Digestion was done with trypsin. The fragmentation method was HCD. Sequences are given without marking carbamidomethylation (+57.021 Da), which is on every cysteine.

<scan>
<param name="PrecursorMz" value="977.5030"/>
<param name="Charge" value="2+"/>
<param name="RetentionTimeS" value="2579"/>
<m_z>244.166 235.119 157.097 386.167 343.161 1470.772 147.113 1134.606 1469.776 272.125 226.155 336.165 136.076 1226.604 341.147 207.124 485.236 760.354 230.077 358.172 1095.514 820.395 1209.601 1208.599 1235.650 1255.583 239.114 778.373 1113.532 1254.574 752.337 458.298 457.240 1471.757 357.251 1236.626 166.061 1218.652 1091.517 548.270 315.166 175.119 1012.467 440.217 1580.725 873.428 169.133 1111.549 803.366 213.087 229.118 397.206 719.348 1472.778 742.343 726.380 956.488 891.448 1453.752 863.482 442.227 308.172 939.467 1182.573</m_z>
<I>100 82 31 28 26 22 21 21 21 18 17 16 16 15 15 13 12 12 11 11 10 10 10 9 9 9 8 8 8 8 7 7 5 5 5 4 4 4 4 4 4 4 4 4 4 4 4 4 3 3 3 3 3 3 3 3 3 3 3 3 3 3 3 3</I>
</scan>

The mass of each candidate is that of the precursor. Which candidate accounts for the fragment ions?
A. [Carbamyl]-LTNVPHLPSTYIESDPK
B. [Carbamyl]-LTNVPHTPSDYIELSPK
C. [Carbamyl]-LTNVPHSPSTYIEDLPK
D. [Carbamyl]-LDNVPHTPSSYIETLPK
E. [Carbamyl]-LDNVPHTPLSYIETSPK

D fits best.

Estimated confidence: 0.99
Marked peaks:
136.08	immonium Y
147.11	y1
157.10	b1
207.12	internal PH-CO
226.16	y2-H2O
230.08	internal DN
235.12	internal PH
239.11	internal HT
244.17	y2
272.13	b2
336.17	internal PHT
357.25	y3
358.17	a3
386.17	b3
457.24	a4
458.30	y4
485.24	b4
548.27	internal PSSYI
719.35	b6
726.38	y13-H2O^2
803.37	b7-NH3
820.40	b7
863.48	y7
1091.52	b10
1134.61	y10
1235.65	y11
1254.57	b11
1255.58	b11+i
1469.78	y13
1470.77	y13+i
1580.73	b14-NH3